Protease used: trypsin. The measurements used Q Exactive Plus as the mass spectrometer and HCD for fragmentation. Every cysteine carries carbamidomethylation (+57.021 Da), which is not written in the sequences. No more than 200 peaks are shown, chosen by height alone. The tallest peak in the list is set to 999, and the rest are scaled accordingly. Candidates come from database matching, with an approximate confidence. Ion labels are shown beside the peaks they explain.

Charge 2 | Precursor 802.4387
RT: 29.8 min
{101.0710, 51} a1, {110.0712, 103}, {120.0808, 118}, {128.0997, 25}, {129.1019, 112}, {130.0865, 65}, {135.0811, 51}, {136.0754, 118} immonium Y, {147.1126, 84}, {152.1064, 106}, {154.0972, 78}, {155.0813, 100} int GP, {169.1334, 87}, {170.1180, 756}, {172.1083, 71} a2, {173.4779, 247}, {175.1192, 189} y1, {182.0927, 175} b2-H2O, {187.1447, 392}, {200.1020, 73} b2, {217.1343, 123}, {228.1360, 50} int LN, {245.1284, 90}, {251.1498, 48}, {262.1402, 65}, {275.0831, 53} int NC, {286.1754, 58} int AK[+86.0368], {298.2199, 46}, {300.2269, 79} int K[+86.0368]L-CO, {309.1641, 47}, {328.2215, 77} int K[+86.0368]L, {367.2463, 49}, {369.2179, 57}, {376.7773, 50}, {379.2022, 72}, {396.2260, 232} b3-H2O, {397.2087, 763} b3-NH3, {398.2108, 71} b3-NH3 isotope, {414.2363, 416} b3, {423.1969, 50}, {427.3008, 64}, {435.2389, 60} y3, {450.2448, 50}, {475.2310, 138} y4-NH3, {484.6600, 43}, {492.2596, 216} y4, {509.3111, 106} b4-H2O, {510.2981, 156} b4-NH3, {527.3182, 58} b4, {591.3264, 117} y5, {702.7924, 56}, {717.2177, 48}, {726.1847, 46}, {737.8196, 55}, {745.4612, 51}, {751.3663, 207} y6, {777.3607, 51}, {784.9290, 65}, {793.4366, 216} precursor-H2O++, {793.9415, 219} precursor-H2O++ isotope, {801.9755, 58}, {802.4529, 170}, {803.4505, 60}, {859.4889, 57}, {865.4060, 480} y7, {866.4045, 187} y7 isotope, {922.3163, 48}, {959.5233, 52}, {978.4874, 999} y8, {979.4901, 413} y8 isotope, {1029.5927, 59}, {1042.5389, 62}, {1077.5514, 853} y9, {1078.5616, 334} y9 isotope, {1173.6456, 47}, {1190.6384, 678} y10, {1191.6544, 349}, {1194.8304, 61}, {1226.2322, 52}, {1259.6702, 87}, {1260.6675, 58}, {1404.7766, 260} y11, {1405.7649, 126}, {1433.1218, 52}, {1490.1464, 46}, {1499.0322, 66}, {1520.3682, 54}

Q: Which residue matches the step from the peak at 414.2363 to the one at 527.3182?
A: Measured gap 113.0819 versus residue mass 113.0841: a match to leucine or isoleucine (L/I).

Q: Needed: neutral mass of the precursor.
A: The neutral mass is 1602.863 Da, from (m/z − 1.00728) × 2.

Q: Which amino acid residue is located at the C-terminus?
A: Arginine, written R.

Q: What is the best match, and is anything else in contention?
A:
1) QAK[+86.0368]LVLNCVGPYR: 90%

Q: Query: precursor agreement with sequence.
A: m/z (calc) = 802.4349; error = +4.8 ppm.

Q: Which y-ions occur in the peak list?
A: y1, y3, y4, y5, y6, y7, y8, y9, y10 and y11.

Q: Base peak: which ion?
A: m/z 978.4874 is due to y8, that is, the last 8 residues (LNCVGPYR), charge 1+.